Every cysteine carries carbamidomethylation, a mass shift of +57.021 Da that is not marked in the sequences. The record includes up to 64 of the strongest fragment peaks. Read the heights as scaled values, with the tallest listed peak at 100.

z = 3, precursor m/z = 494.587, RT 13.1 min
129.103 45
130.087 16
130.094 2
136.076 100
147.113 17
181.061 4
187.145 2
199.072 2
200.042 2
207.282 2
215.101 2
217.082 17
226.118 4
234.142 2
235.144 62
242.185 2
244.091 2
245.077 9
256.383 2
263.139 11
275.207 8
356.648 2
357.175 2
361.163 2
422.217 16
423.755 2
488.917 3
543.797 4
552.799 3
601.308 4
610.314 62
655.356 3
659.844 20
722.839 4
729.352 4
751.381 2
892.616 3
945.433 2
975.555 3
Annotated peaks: 129.103 y1-H2O, 130.087 y1-NH3, 136.076 imm Y, 147.113 y1, 199.072 internal ES-H2O, 215.101 internal VD, 217.082 internal ES, 235.144 a2, 242.185 internal IK, 244.091 internal NE, 245.077 internal DE, 263.139 b2, 275.207 y2, 357.175 internal NEI, 423.755 y7 2+, 488.917 parent-NH3 3+, 543.797 y9-H2O 2+, 552.799 y9 2+, 601.308 y10-H2O 2+, 610.314 y10 2+, 659.844 y11 2+, 975.555 y8
Call: YVDEESKNEIKK
Reliability: confident
Next best: none
Formula: C64H104N16O24 | Intensity explained: 87% | Taxon: Dictyostelium discoideum

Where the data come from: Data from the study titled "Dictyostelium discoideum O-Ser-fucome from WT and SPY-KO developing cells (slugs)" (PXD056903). Taxonomy: Dictyostelium discoideum. The protein sample was treated with trypsin for digestion. Instrument: Q Exactive Plus, HCD.